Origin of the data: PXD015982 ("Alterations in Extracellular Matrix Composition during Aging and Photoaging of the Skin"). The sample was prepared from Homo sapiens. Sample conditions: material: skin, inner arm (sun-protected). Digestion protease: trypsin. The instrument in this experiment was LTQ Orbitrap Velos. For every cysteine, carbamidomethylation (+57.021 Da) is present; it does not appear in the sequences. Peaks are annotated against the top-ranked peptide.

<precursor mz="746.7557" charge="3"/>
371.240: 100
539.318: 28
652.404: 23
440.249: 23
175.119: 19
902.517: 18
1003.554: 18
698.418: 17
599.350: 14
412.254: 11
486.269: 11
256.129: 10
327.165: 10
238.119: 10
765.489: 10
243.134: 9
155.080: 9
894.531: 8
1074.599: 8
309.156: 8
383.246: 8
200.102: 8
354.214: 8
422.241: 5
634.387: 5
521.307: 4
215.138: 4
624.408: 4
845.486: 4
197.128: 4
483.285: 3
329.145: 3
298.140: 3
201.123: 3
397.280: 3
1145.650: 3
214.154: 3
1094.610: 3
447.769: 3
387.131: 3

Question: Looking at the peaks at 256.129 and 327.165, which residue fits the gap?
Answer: The spacing of 71.036 matches alanine (A), whose residue mass is 71.037.

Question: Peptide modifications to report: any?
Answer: Nope.

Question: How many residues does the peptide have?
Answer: 22 residues.

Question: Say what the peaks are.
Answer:
b2: 155.080
y1: 175.119
internal PV: 197.128
internal AQ: 200.102
internal LE-CO: 215.138
b3-H2O: 238.119
internal LE: 243.134
b3: 256.129
b4-H2O: 309.156
b4: 327.165
internal EAQ: 329.145
y3-NH3: 354.214
y3: 371.240
internal ALVL: 397.280
a5: 412.254
b5-H2O: 422.241
b5: 440.249
y4: 486.269
b6-H2O: 521.307
b6: 539.318
y5: 599.350
a7: 624.408
b7-H2O: 634.387
b7: 652.404
y6: 698.418
b8: 765.489
y7: 845.486
b9: 894.531
y8: 902.517
y9: 1003.554
y10: 1074.599

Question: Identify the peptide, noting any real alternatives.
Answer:
1) PGTALVLLEAQAATGFVIDPVR (prob. 99%)